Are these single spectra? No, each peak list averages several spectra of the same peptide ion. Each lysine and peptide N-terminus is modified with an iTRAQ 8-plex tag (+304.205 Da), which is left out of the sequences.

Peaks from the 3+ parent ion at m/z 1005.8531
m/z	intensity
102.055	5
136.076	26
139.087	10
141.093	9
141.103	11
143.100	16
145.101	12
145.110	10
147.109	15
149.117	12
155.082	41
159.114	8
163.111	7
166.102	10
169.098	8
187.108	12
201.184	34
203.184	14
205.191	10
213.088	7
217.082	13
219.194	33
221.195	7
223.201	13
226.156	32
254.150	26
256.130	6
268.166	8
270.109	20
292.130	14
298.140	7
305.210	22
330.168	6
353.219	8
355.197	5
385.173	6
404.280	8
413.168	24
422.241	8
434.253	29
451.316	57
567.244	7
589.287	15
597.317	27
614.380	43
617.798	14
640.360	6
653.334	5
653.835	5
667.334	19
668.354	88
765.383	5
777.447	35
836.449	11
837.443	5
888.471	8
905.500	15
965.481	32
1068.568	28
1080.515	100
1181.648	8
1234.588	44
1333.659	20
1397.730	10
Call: EYAPAEDPGVVSVSEIYQYYK (99%)
Elemental formula: C125[13C]14H207N29[15N]2O43; Calculated mass: 3014.5374 Da; Share of listed intensity explained: 71%; Order taken from the database: P4-A5, P8-G9, V11-V13, S14-E15
Ions assigned:
ion	m/z
immonium E	102.055
immonium Y	136.076
AP-CO internal	141.103
PG internal	155.082
VS-CO internal	159.114
AP internal	169.098
VS internal	187.108
DP internal	213.088
SE internal	217.082
PGV internal	254.150
DPG internal	270.109
YQ internal	292.130
PAE internal	298.140
intact tag	305.210
SEI internal	330.168
PGVV internal	353.219
PAED internal	413.168
b1+	434.253
y1+	451.316
PAEDPG internal	567.244
b2+	597.317
y2+	614.380
a3+	640.360
b3+	668.354
y3+	777.447
b5+	836.449
b5+ M+1	837.443
y4-NH3+	888.471
y4+	905.500
b6+	965.481
y5+	1068.568
b7+	1080.515
y6+	1181.648
b9+	1234.588
b10+	1333.659
y8+	1397.730

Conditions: This sample is of Escherichia coli origin. Fragmentation mode: HCD.